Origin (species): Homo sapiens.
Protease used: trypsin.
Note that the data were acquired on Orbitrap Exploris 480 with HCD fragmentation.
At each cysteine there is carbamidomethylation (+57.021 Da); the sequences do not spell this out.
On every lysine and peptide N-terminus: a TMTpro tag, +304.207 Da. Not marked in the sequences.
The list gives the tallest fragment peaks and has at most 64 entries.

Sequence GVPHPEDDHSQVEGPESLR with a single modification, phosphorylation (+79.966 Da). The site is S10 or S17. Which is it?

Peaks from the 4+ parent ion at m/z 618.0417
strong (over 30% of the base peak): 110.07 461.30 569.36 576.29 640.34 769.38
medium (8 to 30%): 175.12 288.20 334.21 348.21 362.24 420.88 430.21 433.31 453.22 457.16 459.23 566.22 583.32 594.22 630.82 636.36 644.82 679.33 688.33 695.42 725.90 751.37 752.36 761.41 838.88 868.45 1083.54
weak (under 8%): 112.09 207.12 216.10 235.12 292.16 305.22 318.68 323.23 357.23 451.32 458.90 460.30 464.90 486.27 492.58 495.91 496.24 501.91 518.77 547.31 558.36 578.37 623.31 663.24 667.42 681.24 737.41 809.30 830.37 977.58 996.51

The modification resides on S17; written in full, GVPHPEDDHSQVEGPES(+79.97)LR. Agreement with b10+++ at 459.23, b10++ at 688.33 and b11++ at 752.36 is found for S17 but not for S10.

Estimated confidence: 99%
Matched peaks: 110.07 (imm. H), 112.09 (imm. R-NH3), 175.12 (y1), 207.12 (internal PH-CO), 216.10 (internal SQ), 235.12 (internal PH), 288.20 (y2), 292.16 (y5-H3PO4++), 305.22 (cleaved tag), 348.21 (b4++), 357.23 (y3-H3PO4), 362.24 (b1), 430.21 (b9+++), 433.31 (a2), 457.16 (internal PEDD), 459.23 (b10+++), 461.30 (b2), 486.27 (y4-H3PO4), 501.91 (b11+++), 518.77 (b7++), 558.36 (b3), 576.29 (b8++), 583.32 (y5-H3PO4), 594.22 (internal PEDDH), 640.34 (y6-H3PO4), 644.82 (b9++), 667.42 (a4), 679.33 (b10-H2O++), 681.24 (internal PEDDHS), 688.33 (b10++), 695.42 (b4), 752.36 (b11++), 769.38 (y7-H3PO4), 838.88 (y15-H3PO4++), 868.45 (y8-H3PO4), 996.51 (y9-H3PO4), 1083.54 (y10-H3PO4)